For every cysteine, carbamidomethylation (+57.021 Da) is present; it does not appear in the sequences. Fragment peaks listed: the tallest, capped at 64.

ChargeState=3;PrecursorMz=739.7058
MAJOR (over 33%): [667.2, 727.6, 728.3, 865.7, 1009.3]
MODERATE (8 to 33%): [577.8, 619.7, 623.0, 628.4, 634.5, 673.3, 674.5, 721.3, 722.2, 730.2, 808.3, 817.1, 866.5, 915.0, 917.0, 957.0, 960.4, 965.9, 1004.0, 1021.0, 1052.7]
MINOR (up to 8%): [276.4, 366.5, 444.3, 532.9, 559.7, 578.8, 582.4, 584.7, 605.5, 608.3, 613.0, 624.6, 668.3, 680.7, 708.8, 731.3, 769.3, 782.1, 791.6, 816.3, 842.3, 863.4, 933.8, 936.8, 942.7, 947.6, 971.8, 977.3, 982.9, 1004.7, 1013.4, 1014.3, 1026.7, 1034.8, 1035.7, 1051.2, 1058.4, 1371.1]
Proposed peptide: ISSTVS(+79.97)FGQLTEEVSKPLSK, good, 90%
PTMs: phosphorylation on S6; Formula: C94H158N23O36P; Calculated monoisotopic mass: 2216.0977 Da; Error: -1.0 ppm; Matched intensity: 42%; Neutral mass: 2216.096 Da; Residues the ladder does not order: F7-E13, V14-K20
Peaks accounted for: y(16)-H3PO4^3 or y(15)^3 577.8, y(18)-H2O^3 667.2, y(18)^3 673.3, b(13)-H2O^2 721.3, b(13)^2 730.2, y(14)^2 782.1, y(15)^2 865.7, y(16)^2 915.0, y(18)-H3PO4^2 960.4, y(17)^2 965.9, y(19)-H3PO4^2 1004.0, y(18)^2 1009.3, y(19)^2 1052.7

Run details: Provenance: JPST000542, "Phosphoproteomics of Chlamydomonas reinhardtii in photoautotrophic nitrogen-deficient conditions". Experimental condition: organism: Chlamydomonas reinhardtii; material: cells; genotype: wild type; medium: photoautotrophic, nitrogen-deficient, air with 5% CO2. Cleavage enzyme: trypsin. The spectra were recorded on LTQ Orbitrap. Fragment masses are of low resolution, good to about 0.5 m/z.